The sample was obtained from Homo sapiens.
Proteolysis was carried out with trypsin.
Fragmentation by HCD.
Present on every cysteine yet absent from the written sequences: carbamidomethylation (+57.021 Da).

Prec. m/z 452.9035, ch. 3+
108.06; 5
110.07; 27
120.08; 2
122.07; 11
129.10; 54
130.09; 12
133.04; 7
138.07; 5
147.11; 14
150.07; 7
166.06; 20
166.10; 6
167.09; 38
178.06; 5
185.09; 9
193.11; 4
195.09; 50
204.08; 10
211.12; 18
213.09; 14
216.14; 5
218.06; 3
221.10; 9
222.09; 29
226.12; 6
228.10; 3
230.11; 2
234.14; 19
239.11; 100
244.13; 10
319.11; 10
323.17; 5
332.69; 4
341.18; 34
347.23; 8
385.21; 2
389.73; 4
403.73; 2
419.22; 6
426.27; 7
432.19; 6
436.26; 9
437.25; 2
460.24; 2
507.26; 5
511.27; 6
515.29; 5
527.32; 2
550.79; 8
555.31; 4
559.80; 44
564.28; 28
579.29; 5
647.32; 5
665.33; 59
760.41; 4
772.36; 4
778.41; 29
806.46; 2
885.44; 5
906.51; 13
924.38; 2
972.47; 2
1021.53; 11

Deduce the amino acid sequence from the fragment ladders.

A precursor at m/z 452.9035 with charge 3+ means a neutral mass of 1355.689 Da.

y ladder from the C-terminus, baseline water + proton = 19.018:
y1 147.11: +128.09 = K
y2 234.14: +87.03 = S
y3 347.23: +113.09 = L/I
y4 507.26: +160.03 = C(+57.02)
y5 564.28: +57.02 = G
y6 665.33: +101.05 = T
y7 778.41: +113.08 = L/I
y8 906.51: +128.10 = K
y9 1021.53: +115.02 = D
The whole peptide (MH+) lies 335.17 above the last y ion, matching a gap, left open

With a proton (1.007) as the starting point, the b ladder from the N-terminus reads:
b2 239.11: +238.10 = possibly H + T
b? 579.29: +340.18 = a gap, left open

The complement of y 1021.53 lies 97.06 from b 239.11: P

Result: {238.10}PDKLTGCLSK, incomplete where a mass is shown. Leu and Ile weigh the same, so both are written L.

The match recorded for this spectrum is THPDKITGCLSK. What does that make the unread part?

The gap of 238.10 is TH, calculated 238.107.
Whole peptide: calculated 1355.687 Da, measured 1355.689.

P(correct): 99%
Ions assigned: y1 +K at 147.11, y2 +S at 234.14, y3 +L at 347.23, y4 +C at 507.26, y5 +G at 564.28, y6 +T at 665.33, y7 +I at 778.41, y8 +K at 906.51, y9 +D at 1021.53, y9 2+ at 511.27, y9 3+ at 341.18, y10 2+ +P at 559.80, y11 3+ +H at 419.22, b2 +TH at 239.11, b5 +PDK at 579.29, y1-H2O at 129.10, y1-NH3 at 130.09, y2-H2O at 216.14, y6-H2O at 647.32, y7-H2O at 760.41, y10-H2O 2+ at 550.79, b2-H2O at 221.10, a2 at 211.12, PD-CO internal at 185.09, PD internal at 213.09, GC internal at 218.06, DK internal at 244.13, TGC internal at 319.11, ITGC internal at 432.19, PDKIT internal at 555.31, imm(H) at 110.07, imm(C(cam)) at 133.04